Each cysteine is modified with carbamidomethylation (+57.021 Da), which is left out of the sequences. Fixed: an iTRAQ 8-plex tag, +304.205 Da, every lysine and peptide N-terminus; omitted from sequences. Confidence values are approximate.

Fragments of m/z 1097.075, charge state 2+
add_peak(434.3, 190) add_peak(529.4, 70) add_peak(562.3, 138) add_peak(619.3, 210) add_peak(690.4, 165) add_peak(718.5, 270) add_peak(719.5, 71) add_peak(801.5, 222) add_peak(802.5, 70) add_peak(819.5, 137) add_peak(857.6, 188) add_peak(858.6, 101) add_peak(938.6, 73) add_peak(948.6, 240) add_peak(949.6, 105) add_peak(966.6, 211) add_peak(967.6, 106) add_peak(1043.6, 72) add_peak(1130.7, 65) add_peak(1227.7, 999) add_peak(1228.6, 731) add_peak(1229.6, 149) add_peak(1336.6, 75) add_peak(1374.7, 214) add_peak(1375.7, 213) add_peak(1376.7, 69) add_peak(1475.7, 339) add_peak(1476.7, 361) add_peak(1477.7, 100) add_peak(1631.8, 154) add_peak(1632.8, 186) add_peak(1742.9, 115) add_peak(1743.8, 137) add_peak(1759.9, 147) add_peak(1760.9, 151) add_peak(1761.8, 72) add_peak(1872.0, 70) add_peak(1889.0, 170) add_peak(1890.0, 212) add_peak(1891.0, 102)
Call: EQGVTFPSGEAQEQLIR
How sure: near certain, 99%
Modified residues: only the fixed ones
Monoisotopic mass: 2192.1380 Da
Intensity explained: 90%
Backbone bonds with an ion: 10 of 16
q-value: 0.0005
Residues the ladder does not order: G9-E10, A11-E13, Q14-R17
Peak identities:
| m/z | ion |
|---|---|
| 1227.7 | y11+ |
| 1228.6 | y11+ iso1 |
| 1476.7 | y13+ iso1 |
| 1475.7 | y13+ |
| 718.5 | b4+ |
| 948.6 | b6-H2O+ |
| 801.5 | b5-H2O+ |
| 1374.7 | y12+ |
| 1375.7 | y12+ iso1 |
| 1890.0 | b15-NH3+ iso1 |
| 966.6 | b6+ |
| 619.3 | b3+ |
| 434.3 | b1+ |
| 857.6 | y7+ |
| 1632.8 | y15+ iso1 |
| 1889.0 | b15-NH3+ |
| 690.4 | a4+ |
| 1631.8 | y15+ |
| 1760.9 | y16+ iso1 |
| 1759.9 | y16+ |
| 562.3 | b2+ |
| 819.5 | b5+ |
| 1743.8 | y16-NH3+ iso1 |
| 1742.9 | y16-NH3+ |
| 967.6 | b6+ iso1 |
| 858.6 | y7+ iso1 |
| 1336.6 | b10+ |
| 938.6 | a6+ |
| 1043.6 | y9+ |
| 719.5 | b4+ iso1 |
| 529.4 | y4+ |
| 1130.7 | y10+ |

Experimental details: The analysed material came from Rattus rattus. Cleaved with trypsin. How were the spectra acquired? On LTQ Orbitrap Velos, using CID. Low-resolution MS/MS; allow 0.5 m/z on fragment masses.